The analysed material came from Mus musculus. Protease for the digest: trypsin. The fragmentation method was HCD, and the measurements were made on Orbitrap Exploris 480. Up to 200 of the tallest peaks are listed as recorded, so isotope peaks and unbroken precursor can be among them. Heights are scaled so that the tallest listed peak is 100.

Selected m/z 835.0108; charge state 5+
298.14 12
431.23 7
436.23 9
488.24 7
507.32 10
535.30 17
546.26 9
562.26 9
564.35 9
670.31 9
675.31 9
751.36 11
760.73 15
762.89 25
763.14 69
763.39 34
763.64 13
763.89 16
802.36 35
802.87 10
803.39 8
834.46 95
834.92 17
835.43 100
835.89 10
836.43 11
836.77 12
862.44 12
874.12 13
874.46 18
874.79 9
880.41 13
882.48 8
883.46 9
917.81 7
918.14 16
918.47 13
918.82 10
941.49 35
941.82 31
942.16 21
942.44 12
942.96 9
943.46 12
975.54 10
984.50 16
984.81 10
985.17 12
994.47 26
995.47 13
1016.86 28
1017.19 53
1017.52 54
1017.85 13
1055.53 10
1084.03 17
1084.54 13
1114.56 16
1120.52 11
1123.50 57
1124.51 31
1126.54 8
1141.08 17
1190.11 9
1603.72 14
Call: AQVHVSEEGGEPEAMLQVLGPKPALPEGTEDTAKEDAANR
Match probability: 99%
Alternatives: nothing close
Mods: none
Formula: C176H284N50O65S
Mass error: +0.0 ppm
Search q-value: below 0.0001
From protein: Gelsolin (Gsn, P13020)
Position in protein: 254-293
Annotation: 1123.50 b11 | 1017.52 y29+++ M+2 | 1017.19 y29+++ M+1 | 941.49 y27+++ | 802.36 y15++ | 941.82 y27+++ M+1 | 1124.51 b11 M+1 | 1016.86 y29+++ | 994.47 b10 | 942.16 y27+++ M+2 | 874.46 y25+++ M+1 | 1084.03 y21++ | 535.30 b5 | 918.14 y26+++ M+1 | 984.50 y28+++ | 760.73 y22+++ | 1603.72 y15 | 874.12 y25+++ | 918.47 y26+++ M+2 | 1084.54 y21++ M+1 | 880.41 b8 | 1017.85 y29+++ M+3 | 995.47 b10 M+1 | 298.14 int(PEA) | 943.46 y18++ M+1 | 751.36 b7 | 1055.53 y20++ | 984.81 b29+++ | 802.87 y15++ M+1 | 1190.11 y23++ | 675.31 y6 | 874.79 y25+++ M+2 | 562.26 b11++ | 546.26 y5 | 436.23 b4 | 942.96 y18++ | 803.39 y7 | 917.81 y26+++ | 488.24 y9++ | 431.23 y4